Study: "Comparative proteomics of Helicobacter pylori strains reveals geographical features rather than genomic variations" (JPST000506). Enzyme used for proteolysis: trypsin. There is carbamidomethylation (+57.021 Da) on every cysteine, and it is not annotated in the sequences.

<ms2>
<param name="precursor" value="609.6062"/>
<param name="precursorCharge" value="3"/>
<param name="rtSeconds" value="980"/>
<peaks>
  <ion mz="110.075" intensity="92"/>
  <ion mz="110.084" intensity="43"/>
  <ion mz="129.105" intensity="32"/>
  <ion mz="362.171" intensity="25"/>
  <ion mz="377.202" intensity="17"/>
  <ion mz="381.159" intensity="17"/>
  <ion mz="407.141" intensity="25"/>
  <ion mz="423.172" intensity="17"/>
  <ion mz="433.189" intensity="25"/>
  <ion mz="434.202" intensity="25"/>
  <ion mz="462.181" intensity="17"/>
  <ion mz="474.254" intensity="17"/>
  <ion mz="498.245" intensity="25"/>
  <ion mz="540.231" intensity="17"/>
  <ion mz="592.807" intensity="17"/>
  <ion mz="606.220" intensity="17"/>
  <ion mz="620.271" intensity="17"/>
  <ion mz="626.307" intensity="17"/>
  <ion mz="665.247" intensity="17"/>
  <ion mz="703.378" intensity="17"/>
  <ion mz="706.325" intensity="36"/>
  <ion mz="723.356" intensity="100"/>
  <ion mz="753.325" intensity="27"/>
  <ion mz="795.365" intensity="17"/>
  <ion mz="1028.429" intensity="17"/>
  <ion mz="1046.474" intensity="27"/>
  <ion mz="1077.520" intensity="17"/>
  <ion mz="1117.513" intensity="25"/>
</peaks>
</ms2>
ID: NSEQNHAWHPSNYSR - 0.60
Observed mass: 1825.797 Da
Fragment matches: 723.36 (y6), 706.33 (y6-NH3), 1046.47 (y8), 362.17 (y6^2+), 1117.51 (y9)